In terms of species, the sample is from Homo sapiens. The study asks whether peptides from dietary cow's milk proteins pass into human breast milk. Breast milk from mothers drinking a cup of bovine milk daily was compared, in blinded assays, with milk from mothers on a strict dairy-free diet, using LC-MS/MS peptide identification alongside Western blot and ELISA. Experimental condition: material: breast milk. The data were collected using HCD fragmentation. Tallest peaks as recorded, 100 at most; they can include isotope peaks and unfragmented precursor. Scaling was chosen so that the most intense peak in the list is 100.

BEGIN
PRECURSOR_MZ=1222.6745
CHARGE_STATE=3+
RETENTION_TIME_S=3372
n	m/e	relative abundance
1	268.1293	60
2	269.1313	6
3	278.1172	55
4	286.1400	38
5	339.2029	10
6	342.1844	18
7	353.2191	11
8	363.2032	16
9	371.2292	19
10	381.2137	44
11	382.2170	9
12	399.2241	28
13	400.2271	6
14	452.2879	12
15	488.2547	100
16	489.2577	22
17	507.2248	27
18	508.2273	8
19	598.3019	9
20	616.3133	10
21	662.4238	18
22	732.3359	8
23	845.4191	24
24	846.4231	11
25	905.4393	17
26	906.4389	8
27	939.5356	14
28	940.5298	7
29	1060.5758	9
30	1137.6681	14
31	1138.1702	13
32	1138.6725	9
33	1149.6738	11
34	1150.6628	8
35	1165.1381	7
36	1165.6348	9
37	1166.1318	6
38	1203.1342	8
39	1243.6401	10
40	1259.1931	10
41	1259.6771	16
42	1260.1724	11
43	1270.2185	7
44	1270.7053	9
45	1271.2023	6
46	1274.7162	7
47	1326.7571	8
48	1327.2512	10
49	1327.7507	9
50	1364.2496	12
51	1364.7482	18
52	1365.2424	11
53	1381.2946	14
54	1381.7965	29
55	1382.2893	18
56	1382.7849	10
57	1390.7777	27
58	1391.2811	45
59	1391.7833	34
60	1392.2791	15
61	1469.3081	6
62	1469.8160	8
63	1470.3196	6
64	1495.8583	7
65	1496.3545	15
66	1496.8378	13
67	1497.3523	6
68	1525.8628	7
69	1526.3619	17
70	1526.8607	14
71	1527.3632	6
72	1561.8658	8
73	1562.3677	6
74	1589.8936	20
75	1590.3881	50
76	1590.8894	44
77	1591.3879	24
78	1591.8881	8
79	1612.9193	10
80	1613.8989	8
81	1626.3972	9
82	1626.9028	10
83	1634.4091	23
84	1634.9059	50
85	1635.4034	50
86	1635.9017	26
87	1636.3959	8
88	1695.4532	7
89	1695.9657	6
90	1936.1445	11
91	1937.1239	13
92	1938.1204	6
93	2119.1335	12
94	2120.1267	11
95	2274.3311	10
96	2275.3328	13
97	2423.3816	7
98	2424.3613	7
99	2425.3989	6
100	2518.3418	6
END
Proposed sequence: SPTIPFFDPQIPKLTDLENLHLPLPLLQPLMQ - 0.90
Modifications: none
Molecular formula: C173H273N39O46S
Calculated monoisotopic mass: 3664.9943 Da
Neutral mass: 3665.002 Da
Residues whose order the peaks leave open: S1-T3, P5-D8, P9-I11, P12-L22, P23-L24, P25-L26, P29-L30, M31-Q32
What each peak is: 278.12 -> y(2); 488.25 -> y(4); 616.31 -> y(5); 939.54 -> y(8); 1149.67 -> y(10); 2423.38 -> y(21); 1381.29 -> y(24)(2+); 1634.41 -> y(28)(2+); 286.14 -> b(3); 399.22 -> b(4); 905.44 -> b(8); 1243.64 -> b(11); 1259.19 -> b(22)(2+); 1364.25 -> b(24)(2+); 1469.31 -> b(26)(2+); 1525.86 -> b(27)(2+); 1589.89 -> b(28)(2+); 1495.86 -> y(13)-NH3; 268.13 -> b(3)-H2O; 381.21 -> b(4)-H2O; 371.23 -> a(4); 339.20 -> internal-PQI; 342.18 -> internal-PLM; 452.29 -> internal-PLLQ; 507.22 -> internal-PFFD; 662.42 -> internal-PLPLLQ; 732.34 -> internal-PFFDPQ; 269.13 -> b(3)-H2O+i; 382.22 -> b(4)-H2O+i; 400.23 -> b(4)+i; 489.26 -> y(4)+i; 508.23 -> internal-PFFD+i; 906.44 -> b(8)+i; 1364.75 -> b(24)(2+)+i; 1365.24 -> b(24)(2+)+2i; 1381.80 -> y(24)(2+)+i; 1382.29 -> y(24)(2+)+2i; 1382.78 -> y(24)(2+)+3i; 1469.82 -> b(26)(2+)+i; 1470.32 -> b(26)(2+)+2i; 1526.36 -> b(27)(2+)+i; 1526.86 -> b(27)(2+)+2i; 1527.36 -> b(27)(2+)+3i; 1590.39 -> b(28)(2+)+i; 1590.89 -> b(28)(2+)+2i; 1591.39 -> b(28)(2+)+3i; 1634.91 -> y(28)(2+)+i; 1635.40 -> y(28)(2+)+2i; 1635.90 -> y(28)(2+)+3i